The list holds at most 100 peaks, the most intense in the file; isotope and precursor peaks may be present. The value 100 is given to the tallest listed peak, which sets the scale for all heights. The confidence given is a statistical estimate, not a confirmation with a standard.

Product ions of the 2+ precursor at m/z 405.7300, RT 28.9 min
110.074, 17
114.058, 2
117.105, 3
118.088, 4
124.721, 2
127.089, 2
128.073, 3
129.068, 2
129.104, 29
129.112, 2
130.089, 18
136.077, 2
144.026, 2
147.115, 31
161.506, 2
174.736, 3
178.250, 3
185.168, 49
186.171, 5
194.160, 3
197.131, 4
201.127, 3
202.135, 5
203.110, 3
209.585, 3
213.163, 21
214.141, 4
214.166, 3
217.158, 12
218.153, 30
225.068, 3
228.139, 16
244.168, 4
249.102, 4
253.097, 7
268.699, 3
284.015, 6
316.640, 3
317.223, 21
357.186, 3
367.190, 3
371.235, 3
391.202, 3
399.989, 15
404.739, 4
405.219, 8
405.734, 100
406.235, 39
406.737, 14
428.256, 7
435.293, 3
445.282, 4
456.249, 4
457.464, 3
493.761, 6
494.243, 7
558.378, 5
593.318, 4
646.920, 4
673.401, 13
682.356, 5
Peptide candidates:
1. HDLQVAK 99%
Mods: none
Molecular formula: C35H59N11O11
Monoisotopic mass: 809.4396 Da
Precursor mass error: +7.3 ppm
Backbone bonds with an ion: 6 of 6
Taxon: Homo sapiens
Precursor neutral mass: 809.445 Da
Ion assignments: p++ at 405.734; p++ isotope at 406.235; y1+ at 147.115; y2+ at 218.153; y1-H2O+ at 129.104; y3+ at 317.223; y1-NH3+ at 130.089; Imm-H at 110.074; p++ 2nd isotope at 406.737; y6+ at 673.401; b4+ at 494.243; b2+ at 253.097; y4-NH3+ at 428.256; b5+ at 593.318; y4+ at 445.282; int DLQV at 456.249; y2-NH3+ at 201.127

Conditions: Derived from Homo sapiens. Fragmentation type: HCD.